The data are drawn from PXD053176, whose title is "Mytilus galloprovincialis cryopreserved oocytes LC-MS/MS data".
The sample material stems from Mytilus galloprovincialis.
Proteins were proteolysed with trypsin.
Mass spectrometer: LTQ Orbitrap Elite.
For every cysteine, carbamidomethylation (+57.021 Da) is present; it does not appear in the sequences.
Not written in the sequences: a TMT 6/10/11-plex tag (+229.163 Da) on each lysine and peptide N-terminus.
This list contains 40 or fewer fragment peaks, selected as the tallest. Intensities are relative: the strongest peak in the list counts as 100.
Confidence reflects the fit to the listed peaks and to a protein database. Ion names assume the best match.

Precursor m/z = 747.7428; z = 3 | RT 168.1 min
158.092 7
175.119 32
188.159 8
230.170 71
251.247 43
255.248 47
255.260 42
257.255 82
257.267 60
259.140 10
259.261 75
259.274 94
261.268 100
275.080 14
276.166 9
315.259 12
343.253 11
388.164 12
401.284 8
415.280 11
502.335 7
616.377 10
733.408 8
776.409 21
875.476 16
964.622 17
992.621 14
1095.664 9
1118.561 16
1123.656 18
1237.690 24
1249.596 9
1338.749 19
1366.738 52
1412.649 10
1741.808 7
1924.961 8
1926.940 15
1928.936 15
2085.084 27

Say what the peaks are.
158.092 y1-17
175.119 y1
230.170 intact tag
259.140 y2-17
276.166 y2
315.259 a1
343.253 b1
388.164 int CNL
415.280 b3(2+)
502.335 y4
616.377 y5
733.408 b8(2+)
776.409 y6
875.476 y7
964.622 a4
992.621 b4
1095.664 a5
1118.561 y9
1123.656 b5
1237.690 b6
1249.596 y10
1338.749 a7
1366.738 b7

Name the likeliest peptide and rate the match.
1) IKEYMNEVCNLLTR	firm

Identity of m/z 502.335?
The ion observed at m/z 502.335 is y4. It represents the last 4 residues (LLTR), charge 1+.

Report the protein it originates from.
Saposin (MGAL_10B011361, A0A8B6D0W8), residues 89 to 102.

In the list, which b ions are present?
b1, b3, b4, b5, b6, b7 and b8.

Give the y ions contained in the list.
y1, y2, y4, y5, y6, y7, y9 and y10.